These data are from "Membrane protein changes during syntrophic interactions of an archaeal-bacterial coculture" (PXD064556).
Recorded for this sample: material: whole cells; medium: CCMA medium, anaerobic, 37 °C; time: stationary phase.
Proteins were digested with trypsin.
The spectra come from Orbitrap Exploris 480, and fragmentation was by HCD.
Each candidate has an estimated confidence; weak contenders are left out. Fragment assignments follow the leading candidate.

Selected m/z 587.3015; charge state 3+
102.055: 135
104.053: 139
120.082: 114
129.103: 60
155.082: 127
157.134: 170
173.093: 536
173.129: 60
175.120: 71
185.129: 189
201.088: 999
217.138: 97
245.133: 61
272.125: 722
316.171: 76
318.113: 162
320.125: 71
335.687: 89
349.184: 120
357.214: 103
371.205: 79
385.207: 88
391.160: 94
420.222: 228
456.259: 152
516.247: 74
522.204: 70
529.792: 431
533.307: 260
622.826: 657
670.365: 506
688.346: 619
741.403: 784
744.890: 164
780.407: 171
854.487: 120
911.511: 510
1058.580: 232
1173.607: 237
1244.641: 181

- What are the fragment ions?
  175.120 [y1] | 349.184 [y3] | 420.222 [y4] | 533.307 [y5] | 670.365 [y6] | 335.687 [y6 2+] | 741.403 [y7] | 371.205 [y7 2+] | 854.487 [y8] | 911.511 [y9] | 456.259 [y9 2+] | 1058.580 [y10] | 529.792 [y10 2+] | 1173.607 [y11] | 1244.641 [y12] | 622.826 [y12 2+] | 688.346 [y13 2+] | 744.890 [y14 2+] | 780.407 [y15 2+] | 201.088 [b2] | 272.125 [b3] | 385.207 [b4] | 516.247 [b5] | 173.093 [a2] | 357.214 [a4] | 157.134 [internal-AL-CO] | 185.129 [internal-AL] | 217.138 [internal-LM-CO] | 245.133 [internal-LM] | 316.171 [internal-ALM] | 318.113 [internal-MAD] | 320.125 [internal-DFG] | 391.160 [internal-ADFG] | 102.055 [imm E] | 104.053 [imm M] | 120.082 [imm F]

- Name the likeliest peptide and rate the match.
  AEALMADFGIAHLASSR (0.99)

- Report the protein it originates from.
  ABC transporter, ATP-binding protein (DVU_1627, Q72BK8, Nitratidesulfovibrio vulgaris), residues 118 to 134.

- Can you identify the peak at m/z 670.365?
  At m/z 670.365 the ion is y6, which denotes the last 6 residues (HLASSR), charge 1+.